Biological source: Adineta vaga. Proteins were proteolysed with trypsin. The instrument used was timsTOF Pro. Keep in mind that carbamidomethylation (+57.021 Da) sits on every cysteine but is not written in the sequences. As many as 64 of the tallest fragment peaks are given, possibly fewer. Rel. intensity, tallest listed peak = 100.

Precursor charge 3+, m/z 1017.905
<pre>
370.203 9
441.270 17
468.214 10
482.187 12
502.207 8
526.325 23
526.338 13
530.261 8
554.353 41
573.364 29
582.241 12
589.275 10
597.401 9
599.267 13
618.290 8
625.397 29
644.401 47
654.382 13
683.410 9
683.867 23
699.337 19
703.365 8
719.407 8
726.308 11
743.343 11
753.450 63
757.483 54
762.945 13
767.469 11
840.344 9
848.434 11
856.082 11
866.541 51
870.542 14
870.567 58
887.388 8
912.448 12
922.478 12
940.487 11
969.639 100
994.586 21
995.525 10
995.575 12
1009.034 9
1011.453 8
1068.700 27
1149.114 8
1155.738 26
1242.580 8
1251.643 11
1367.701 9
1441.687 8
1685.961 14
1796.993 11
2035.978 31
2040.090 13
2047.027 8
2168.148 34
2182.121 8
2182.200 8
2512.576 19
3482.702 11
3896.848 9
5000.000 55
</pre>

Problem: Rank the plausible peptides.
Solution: VLVELAQLQDQEVGDGTTSVVIIAAELLK
Confidence: 0.99

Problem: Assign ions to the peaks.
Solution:
441.270 b4
526.338 y10-NH3^2
554.353 b5
573.364 y5
597.401 a6
625.397 b6
644.401 y6
753.450 b7
757.483 y7
866.541 b8
870.567 y8
969.639 y9
994.586 b9
1068.700 y10
1155.738 y11
1685.961 y17
1796.993 y18-H2O
2040.090 y20-H2O
2168.148 y21-H2O
2182.121 b21

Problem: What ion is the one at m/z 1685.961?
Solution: m/z 1685.961 is assigned as y17, that is, the last 17 residues (VGDGTTSVVIIAAELLK), charge 1+.

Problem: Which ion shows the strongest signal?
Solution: Peak m/z 969.639 -> y9: the last 9 residues (VIIAAELLK), charge 1+.

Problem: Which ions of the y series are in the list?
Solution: y5, y6, y7, y8, y9, y10, y11 and y17.